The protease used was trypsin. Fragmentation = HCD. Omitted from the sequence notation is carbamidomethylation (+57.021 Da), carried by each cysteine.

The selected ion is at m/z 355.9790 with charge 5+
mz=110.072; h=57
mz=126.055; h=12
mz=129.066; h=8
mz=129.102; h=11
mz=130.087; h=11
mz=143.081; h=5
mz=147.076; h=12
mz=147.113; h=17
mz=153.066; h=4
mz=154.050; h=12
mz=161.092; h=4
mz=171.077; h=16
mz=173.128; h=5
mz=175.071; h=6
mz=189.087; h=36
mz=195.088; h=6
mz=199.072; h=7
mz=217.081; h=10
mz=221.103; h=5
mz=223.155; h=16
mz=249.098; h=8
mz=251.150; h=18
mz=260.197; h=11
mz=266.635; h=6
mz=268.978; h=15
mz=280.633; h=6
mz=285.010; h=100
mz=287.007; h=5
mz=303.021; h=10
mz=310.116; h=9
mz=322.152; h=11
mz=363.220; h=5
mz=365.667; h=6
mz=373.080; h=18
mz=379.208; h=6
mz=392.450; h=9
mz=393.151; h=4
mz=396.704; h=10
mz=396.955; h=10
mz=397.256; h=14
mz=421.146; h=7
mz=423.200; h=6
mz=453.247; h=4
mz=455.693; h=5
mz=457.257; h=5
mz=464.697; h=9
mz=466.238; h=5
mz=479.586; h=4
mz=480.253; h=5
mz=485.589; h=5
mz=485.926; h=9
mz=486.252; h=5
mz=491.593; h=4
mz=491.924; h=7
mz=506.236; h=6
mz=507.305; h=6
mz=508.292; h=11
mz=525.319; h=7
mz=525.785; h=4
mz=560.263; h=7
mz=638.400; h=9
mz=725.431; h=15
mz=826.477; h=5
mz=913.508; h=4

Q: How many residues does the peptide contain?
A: It contains 16 residues.

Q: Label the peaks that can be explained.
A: 110.072 -> imm. H, 129.102 -> y1-H2O, 130.087 -> y1-NH3, 147.076 -> a2, 147.113 -> y1, 175.071 -> b2, 260.197 -> y2, 310.116 -> int(N(deam)GH), 363.220 -> y6++, 379.208 -> int(LQH), 397.256 -> y3, 423.200 -> int(N(deam)GHI), 453.247 -> y12+++, 457.257 -> y8++, 466.238 -> int(SLQH), 491.593 -> y13+++, 491.924 -> y13+++ 13C, 506.236 -> b14+++, 507.305 -> y4-H2O, 508.292 -> y4-NH3, 525.319 -> y4, 525.785 -> y9++, 638.400 -> y5, 725.431 -> y6, 826.477 -> y7, 913.508 -> y8

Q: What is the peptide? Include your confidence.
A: SSEN(deam)GHIHSTSLQHIK
Est. probability: 0.99
Runners-up: none

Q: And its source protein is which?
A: Transmembrane protein 236 (TMEM236, Q5W0B7), residues 158 to 173.